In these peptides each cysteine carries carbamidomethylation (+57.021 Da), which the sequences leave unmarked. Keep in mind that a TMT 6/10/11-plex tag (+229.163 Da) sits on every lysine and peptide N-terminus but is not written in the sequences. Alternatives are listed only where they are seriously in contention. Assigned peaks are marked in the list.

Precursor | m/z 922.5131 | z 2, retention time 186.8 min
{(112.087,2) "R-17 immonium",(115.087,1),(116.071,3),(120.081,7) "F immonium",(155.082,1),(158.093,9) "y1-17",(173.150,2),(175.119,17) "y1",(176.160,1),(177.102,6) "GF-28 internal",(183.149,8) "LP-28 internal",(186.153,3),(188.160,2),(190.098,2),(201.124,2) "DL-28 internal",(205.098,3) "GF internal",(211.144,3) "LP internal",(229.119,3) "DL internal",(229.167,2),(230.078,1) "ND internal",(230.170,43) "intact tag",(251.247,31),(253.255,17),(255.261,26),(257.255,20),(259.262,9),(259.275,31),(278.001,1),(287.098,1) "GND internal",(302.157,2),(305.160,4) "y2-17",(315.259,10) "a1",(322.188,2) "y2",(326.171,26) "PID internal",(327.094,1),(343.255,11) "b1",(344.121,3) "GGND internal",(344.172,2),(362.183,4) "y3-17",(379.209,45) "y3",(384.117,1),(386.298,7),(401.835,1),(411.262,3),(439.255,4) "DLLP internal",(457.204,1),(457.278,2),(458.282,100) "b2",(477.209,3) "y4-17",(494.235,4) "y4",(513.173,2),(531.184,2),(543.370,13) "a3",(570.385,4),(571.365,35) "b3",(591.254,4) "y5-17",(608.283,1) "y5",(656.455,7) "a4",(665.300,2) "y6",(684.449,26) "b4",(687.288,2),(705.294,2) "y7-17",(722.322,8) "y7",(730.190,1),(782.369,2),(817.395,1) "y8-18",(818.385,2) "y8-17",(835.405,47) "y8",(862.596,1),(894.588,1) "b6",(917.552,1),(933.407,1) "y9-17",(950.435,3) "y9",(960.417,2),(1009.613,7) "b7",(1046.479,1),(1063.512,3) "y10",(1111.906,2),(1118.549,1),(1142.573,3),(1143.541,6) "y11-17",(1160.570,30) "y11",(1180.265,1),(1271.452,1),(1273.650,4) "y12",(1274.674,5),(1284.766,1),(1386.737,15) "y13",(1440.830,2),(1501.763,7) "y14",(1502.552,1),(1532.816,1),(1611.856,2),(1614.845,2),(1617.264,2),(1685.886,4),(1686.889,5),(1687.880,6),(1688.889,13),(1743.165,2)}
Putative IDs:
* LDLLPIDIGGNDGFR | 99%
Modified residues: only the fixed ones | Monoisotopic mass: 1843.0043 Da | Precursor error: +4.0 ppm | Backbone bonds with an ion: 14 of 14 | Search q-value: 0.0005 | Taxon: Mytilus galloprovincialis | Neutral mass: 1843.012 Da | Residues whose order the peaks leave open: none

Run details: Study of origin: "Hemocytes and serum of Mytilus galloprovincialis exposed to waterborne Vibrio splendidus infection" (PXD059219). Source species: Mytilus galloprovincialis. Experimental condition: run type: fraction series; material: hemocytes; tmt mix: 5 control and 5 Vibrio splendidus infected pools; fraction: high pH fraction 6. Cleaved with trypsin. MS/MS acquired on LTQ Orbitrap Elite.